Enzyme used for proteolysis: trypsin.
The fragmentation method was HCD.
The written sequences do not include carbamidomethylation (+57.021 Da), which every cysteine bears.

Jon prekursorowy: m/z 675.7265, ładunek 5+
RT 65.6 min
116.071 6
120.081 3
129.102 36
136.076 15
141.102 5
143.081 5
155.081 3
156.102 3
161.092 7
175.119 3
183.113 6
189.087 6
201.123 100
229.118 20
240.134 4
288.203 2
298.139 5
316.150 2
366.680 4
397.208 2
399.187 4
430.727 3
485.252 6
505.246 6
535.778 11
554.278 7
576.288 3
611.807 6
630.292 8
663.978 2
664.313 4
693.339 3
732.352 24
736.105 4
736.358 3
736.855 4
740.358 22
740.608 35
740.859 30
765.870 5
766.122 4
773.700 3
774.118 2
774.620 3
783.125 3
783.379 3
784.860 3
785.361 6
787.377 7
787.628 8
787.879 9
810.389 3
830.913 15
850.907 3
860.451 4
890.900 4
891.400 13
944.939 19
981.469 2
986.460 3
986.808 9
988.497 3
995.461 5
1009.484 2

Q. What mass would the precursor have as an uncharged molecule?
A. Applying (m/z − 1.00728) × 5 yields 3373.596 Da.

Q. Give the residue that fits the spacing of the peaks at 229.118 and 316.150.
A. The step is 87.032; serine (S) has residue mass 87.032 and matches it.

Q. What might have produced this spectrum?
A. DLSTPGLEKDSGGKTPGDFSYAYQKPEETTR [0.99]

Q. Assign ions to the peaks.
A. 120.081 [F immonium], 136.076 [Y immonium], 155.081 [internal-PG], 161.092 [internal-ST-CO], 175.119 [y1], 189.087 [internal-ST], 201.123 [a2], 229.118 [b2], 298.139 [b3-H2O], 316.150 [b3], 366.680 [y6++], 397.208 [internal-PGLE], 399.187 [b4-H2O], 430.727 [y7++], 576.288 [y9++], 611.807 [y10++], 630.292 [y16+++], 663.978 [b20+++], 664.313 [b20+++ isotope], 732.352 [y6], 736.855 [y12++], 773.700 [y21+++], 810.389 [y13++], 860.451 [y7], 944.939 [y16++], 986.460 [b20-H2O++], 986.808 [y27+++], 988.497 [y8]

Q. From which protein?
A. Microtubule-associated protein 1B (MAP1B, P46821), residues 1850 to 1880.

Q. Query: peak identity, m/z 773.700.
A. The peak at m/z 773.700 belongs to y21+++, i.e. the last 21 residues (SGGKTPGDFSYAYQKPEETTR), charge 3+.

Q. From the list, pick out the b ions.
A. b2, b3 and b20.

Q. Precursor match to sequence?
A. Against the calculated m/z of 675.7263, the error is +0.3 ppm.